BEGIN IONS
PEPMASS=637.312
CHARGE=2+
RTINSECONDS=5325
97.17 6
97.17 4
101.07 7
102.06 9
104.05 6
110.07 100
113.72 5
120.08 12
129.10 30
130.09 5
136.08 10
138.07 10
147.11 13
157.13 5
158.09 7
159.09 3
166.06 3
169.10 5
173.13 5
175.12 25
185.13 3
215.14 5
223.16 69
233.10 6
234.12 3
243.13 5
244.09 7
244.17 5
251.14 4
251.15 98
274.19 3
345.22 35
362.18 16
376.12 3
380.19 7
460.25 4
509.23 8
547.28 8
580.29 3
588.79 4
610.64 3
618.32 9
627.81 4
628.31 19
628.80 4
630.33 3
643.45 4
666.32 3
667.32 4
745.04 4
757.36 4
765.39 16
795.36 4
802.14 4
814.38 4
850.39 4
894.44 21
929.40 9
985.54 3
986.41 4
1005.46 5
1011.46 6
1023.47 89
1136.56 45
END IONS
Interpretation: HLEEFASDGLR
Certainty: 0.99
Formula: C55H84N16O19 | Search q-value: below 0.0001 | Measured neutral mass: 1272.609 Da | Order not fixed by the main ion series: none
Identified fragments:
m/z 110.07: H immonium
m/z 251.15: b2
m/z 1023.47: y9
m/z 223.16: a2
m/z 1136.56: y10
m/z 345.22: y3
m/z 175.12: y1
m/z 894.44: y8
m/z 628.31: parent-H2O^2
m/z 362.18: b3-H2O
m/z 765.39: y7
m/z 120.08: F immonium
m/z 618.32: y6
m/z 102.06: E immonium
m/z 929.40: b8
m/z 547.28: y5
m/z 509.23: b4
m/z 380.19: b3
m/z 158.09: y1-NH3
m/z 1005.46: y9-H2O
m/z 215.14: int. LE-CO
m/z 243.13: int. LE
m/z 628.80: parent-NH3^2
m/z 986.41: b9
m/z 460.25: y4
m/z 814.38: b7

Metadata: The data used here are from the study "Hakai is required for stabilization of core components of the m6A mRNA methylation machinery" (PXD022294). This one is from Drosophila melanogaster. Conditions of this sample: strain: S2R+; material: cells; genotype: control knockdown (lacZ dsRNA). Cleaved with trypsin. These are HCD spectra acquired on Q Exactive Plus.